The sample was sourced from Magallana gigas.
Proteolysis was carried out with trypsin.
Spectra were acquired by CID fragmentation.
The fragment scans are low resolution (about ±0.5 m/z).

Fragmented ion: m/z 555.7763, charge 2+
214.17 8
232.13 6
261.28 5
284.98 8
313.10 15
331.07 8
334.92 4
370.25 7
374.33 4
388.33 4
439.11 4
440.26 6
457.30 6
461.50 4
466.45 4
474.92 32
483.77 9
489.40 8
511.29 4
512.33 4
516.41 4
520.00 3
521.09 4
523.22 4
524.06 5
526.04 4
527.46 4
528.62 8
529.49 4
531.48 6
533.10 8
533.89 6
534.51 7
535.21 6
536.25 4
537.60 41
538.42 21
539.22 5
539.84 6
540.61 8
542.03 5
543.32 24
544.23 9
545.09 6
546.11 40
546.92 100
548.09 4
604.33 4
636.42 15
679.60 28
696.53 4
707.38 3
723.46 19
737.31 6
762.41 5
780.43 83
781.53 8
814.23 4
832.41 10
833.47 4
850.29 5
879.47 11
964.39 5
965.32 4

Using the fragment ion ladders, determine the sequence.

With a charge of 2+, the precursor at m/z 555.7763 amounts to 1109.538 Da as a neutral molecule.

The y series goes from the C-terminus, and its starting value is water plus a proton (19.018):
y2 261.28: +242.26 = a gap consistent with E + L/I, or K/Q + N
y3 374.33: +113.05 = L/I
y4 489.40: +115.07 = D
y5 636.42: +147.02 = F
y6 723.46: +87.04 = S
y7 780.43: +56.97 = G
y8 879.47: +99.04 = V
The whole peptide (MH+) lies 231.08 above the last y ion, matching a gap consistent with C + K/Q

b series, read from the N-terminus, beginning at a proton (1.007):
b? 232.13: +231.12 = a gap consistent with C + K/Q
b? 331.07: +98.94 = V
b? 388.33: +57.26 = G
b? 737.31: +348.98 = a gap consistent with W + Y
b? 850.29: +112.98 = L/I
b? 964.39: +114.10 = N
Final b -> MH+ less water: 128.14 = K/Q

So far the sequence reads (231.12 Da)VGSFDLN(K/Q), with masses in place of the unread parts. I and L are not distinguished.

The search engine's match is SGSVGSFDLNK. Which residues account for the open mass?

231.12 = SGS (calculated 231.086)
Total: 1109.535 Da calculated, 1109.538 Da from the precursor.

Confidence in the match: 0.99
Peak assignments: 214.17 = b3-H2O, 232.13 = b3, 261.28 = y2, 313.10 = b4-H2O, 331.07 = b4, 370.25 = b5-H2O, 374.33 = y3, 388.33 = b5, 457.30 = b6-H2O, 474.92 = y9-H2O(2+) or b6, 483.77 = y9(2+), 489.40 = y4, 546.92 = precursor-H2O(2+), 604.33 = b7-H2O, 636.42 = y5, 723.46 = y6, 737.31 = b8, 762.41 = y7-H2O, 780.43 = y7, 781.53 = y7 isotope, 832.41 = b9-H2O, 833.47 = b9-H2O isotope, 850.29 = b9, 879.47 = y8, 964.39 = b10